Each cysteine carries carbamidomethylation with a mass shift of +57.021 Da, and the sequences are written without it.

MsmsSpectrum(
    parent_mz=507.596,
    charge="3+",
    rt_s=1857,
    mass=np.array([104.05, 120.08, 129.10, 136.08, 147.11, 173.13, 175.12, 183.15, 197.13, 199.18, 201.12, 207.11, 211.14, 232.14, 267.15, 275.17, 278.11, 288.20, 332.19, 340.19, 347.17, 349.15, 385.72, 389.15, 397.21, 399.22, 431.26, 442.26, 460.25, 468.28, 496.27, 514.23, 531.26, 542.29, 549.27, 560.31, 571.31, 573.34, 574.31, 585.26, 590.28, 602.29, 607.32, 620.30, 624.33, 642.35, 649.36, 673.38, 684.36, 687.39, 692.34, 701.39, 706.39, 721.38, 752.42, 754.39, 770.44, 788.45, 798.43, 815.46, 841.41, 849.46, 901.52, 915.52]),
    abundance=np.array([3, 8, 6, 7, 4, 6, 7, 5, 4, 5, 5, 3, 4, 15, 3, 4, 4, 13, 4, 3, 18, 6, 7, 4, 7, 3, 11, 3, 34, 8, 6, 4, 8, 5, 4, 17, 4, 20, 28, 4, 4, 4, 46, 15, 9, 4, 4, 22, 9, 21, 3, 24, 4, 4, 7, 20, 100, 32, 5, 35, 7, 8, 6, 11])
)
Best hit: ASIYNAMPLEGVQK
Match confidence: 99%
Formula: C67H109N17O21S; Calculated mass: 1519.7705 Da; Bonds covered: 8 of 13; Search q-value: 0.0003
Annotation:
104.05 → imm(M)
129.10 → y1-H2O
136.08 → imm(Y)
147.11 → y1
275.17 → y2
340.19 → internal PLE
349.15 → internal YNA
385.72 → y7²⁺
397.21 → internal PLEG
399.22 → internal LEGV
431.26 → y4
531.26 → b5-H2O
542.29 → y5-H2O
549.27 → b5
560.31 → y5
602.29 → b6-H2O
620.30 → b6
673.38 → y6
752.42 → y7-H2O
770.44 → y7

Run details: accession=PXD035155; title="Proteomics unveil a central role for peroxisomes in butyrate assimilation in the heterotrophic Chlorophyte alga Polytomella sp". Material from Polytomella sp. SAG 198.80 was analysed. Sample details: strain: SAG 198.80; material: cells; medium: HBP medium with butyrate (1 gC/L); time: exponential growth phase. The enzyme used for digestion was trypsin. Mass spectrometer: Q Exactive HF.